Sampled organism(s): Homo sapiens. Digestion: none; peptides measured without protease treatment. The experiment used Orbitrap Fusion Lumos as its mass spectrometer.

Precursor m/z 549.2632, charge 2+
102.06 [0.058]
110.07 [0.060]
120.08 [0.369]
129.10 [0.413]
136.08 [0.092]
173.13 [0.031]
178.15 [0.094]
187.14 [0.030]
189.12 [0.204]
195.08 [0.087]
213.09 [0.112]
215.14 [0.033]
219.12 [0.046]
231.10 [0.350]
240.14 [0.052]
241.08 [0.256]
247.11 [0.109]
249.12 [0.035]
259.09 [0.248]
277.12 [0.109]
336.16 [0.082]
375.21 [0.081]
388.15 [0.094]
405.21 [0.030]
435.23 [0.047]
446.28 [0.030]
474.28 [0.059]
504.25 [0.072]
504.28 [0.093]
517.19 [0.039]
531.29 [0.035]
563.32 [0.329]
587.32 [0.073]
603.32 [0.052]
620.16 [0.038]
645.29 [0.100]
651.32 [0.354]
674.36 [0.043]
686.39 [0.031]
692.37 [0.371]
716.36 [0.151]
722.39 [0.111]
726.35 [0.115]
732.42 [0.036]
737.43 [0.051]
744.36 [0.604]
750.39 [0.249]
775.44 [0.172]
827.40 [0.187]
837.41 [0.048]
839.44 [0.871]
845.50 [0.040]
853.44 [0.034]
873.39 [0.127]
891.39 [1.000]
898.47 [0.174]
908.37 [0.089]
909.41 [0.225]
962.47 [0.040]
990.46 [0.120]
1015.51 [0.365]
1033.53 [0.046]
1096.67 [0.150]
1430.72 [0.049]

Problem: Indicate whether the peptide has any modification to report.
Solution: Yes, it carries oxidation on M7.

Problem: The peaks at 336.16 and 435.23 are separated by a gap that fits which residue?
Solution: Subtraction gives 99.07, which matches the residue mass of valine (V) (99.07).

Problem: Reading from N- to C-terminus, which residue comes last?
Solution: Alanine, written A.

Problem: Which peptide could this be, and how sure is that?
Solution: EEFEKVM(ox)VA [0.99]

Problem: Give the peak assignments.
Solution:
* 102.06 = a1
* 120.08 = F immonium
* 189.12 = y2
* 219.12 = int VM(ox)-CO
* 231.10 = a2
* 241.08 = b2-H2O
* 247.11 = int VM(ox)
* 249.12 = int EF-CO
* 259.09 = b2
* 277.12 = int EF
* 336.16 = y3
* 375.21 = int KVM(ox)
* 388.15 = b3-H2O
* 405.21 = int FEK
* 435.23 = y4
* 474.28 = int KVM(ox)V
* 504.25 = int EKVM(ox)
* 504.28 = int FEKV
* 517.19 = b4-H2O
* 563.32 = y5
* 645.29 = b5-H2O
* 674.36 = y6-H2O
* 692.37 = y6
* 744.36 = b6-H2O
* 775.44 = y7-CH4SO
* 839.44 = y7
* 891.39 = b7-H2O
* 909.41 = b7
* 990.46 = b8-H2O

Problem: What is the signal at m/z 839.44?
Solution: m/z 839.44 is identified as y7, representing the last 7 residues (FEKVMVA), charge 1+.

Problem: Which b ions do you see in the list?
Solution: b2 and b7.

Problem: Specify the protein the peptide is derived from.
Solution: Cytoplasmic dynein 1 heavy chain 1 (DYNC1H1, Q14204), residues 407 to 415.